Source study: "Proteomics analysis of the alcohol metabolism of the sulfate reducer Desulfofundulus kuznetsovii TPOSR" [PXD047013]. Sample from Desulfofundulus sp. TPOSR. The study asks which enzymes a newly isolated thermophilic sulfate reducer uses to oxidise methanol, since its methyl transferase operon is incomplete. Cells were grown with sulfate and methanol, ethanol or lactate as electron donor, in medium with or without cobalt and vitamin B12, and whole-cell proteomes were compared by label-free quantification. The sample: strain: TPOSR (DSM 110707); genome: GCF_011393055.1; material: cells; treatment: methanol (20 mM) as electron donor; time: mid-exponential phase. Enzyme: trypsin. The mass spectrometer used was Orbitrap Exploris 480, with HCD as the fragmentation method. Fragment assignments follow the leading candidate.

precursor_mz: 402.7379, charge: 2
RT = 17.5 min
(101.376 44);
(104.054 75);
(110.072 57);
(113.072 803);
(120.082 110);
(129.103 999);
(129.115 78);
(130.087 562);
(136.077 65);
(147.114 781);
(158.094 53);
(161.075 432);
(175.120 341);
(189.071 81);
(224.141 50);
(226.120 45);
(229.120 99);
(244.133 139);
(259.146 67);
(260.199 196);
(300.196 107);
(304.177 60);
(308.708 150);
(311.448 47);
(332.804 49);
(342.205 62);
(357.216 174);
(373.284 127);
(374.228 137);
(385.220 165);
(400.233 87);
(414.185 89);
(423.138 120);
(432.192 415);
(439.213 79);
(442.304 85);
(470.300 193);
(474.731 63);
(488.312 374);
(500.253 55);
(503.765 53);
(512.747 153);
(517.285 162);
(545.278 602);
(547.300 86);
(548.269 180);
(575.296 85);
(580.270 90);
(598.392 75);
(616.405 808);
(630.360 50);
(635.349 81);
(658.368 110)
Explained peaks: 104.05 (M immonium); 129.10 (y1-H2O); 130.09 (y1-NH3); 147.11 (y1); 161.08 (a2); 189.07 (b2); 229.12 (internal DI); 244.13 (internal KD); 260.20 (y2); 300.20 (y5-NH3++); 308.71 (y5++); 342.21 (internal DII); 357.22 (internal KDI); 373.28 (y3); 374.23 (y6++); 414.19 (b4-H2O); 432.19 (b4); 470.30 (y4-H2O); 488.31 (y4); 517.29 (a5); 545.28 (b5); 598.39 (y5-H2O); 616.41 (y5); 658.37 (b6)
Suggested sequence: GMKDIIK - very strong
PTMs: none; Precursor error: +4.6 ppm; Intensity explained: 68%